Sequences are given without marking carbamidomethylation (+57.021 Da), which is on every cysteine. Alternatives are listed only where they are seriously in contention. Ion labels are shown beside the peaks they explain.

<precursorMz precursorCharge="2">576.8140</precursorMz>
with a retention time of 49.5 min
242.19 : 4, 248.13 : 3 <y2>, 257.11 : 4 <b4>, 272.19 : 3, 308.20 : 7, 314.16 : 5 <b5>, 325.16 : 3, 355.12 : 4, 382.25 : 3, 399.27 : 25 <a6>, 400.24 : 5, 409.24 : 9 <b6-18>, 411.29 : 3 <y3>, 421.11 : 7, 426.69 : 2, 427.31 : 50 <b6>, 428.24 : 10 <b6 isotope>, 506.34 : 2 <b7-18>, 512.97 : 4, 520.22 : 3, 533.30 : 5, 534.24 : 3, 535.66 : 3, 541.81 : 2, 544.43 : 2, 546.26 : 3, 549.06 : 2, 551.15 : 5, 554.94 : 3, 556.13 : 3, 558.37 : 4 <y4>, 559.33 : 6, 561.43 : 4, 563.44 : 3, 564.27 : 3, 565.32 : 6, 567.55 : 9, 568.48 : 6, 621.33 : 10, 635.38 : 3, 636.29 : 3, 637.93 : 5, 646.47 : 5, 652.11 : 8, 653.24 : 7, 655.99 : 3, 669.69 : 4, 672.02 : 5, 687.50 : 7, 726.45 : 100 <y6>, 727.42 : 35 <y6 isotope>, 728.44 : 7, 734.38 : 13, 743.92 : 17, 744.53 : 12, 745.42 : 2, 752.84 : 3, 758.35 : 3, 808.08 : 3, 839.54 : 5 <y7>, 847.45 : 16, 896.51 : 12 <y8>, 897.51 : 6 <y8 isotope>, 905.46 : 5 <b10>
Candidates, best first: {"AGGAGIPAFYTK": "almost certain"}
Monoisotopic mass: 1151.5975 Da | Error: +13.8 ppm | Intensity explained: 53% | Precursor neutral mass: 1151.613 Da

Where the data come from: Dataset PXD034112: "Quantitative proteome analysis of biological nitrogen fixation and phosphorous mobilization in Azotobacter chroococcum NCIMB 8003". Label-free quantitative proteomics of the free-living diazotroph Azotobacter chroococcum grown under nitrogen-fixing (diazotrophic) and/or phosphorus-mobilizing conditions. Cells were sampled at matched growth and consumption rates to compare proteome changes between conditions. The dataset was later reanalysed to test how statistical methods affect functional enrichment. Recorded for this sample: organism: Azotobacter chroococcum; strain: NCIMB 8003; material: cells. Proteolysis: trypsin. Instrument: Orbitrap Fusion (fragmentation by CID). Low-resolution MS/MS; allow 0.5 m/z on fragment masses.